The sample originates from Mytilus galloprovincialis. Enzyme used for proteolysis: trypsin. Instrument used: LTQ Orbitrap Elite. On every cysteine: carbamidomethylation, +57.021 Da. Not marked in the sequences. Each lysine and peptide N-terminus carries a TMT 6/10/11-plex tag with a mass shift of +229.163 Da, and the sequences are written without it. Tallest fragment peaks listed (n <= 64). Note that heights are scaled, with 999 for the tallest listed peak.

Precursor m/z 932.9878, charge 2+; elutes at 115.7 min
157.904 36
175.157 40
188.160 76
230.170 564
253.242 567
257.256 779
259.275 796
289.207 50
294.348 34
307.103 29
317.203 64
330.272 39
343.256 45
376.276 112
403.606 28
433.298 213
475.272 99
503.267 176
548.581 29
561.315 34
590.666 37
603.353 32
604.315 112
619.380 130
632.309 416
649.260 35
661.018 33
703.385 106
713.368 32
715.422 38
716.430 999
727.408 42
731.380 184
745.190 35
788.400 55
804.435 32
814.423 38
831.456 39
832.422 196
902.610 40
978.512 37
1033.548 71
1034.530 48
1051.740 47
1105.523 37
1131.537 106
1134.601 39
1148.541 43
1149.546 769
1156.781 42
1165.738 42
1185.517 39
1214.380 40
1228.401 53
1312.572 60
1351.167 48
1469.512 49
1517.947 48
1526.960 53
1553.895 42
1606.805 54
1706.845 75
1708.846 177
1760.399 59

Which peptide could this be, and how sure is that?
SGEEVTTTDPWGK (prob. 0.99)

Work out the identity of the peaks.
230.170 -> tag ion, 289.207 -> a1, 317.203 -> b1, 376.276 -> y1, 433.298 -> y2, 475.272 -> a3, 503.267 -> b3, 604.315 -> a4, 619.380 -> y3, 632.309 -> b4, 703.385 -> a5, 713.368 -> b5-H2O, 716.430 -> y4, 731.380 -> b5, 804.435 -> a6, 814.423 -> b6-H2O, 831.456 -> y5, 832.422 -> b6, 1033.548 -> y7, 1034.530 -> b8, 1131.537 -> b9-H2O, 1134.601 -> y8, 1149.546 -> b9

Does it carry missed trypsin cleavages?
None present.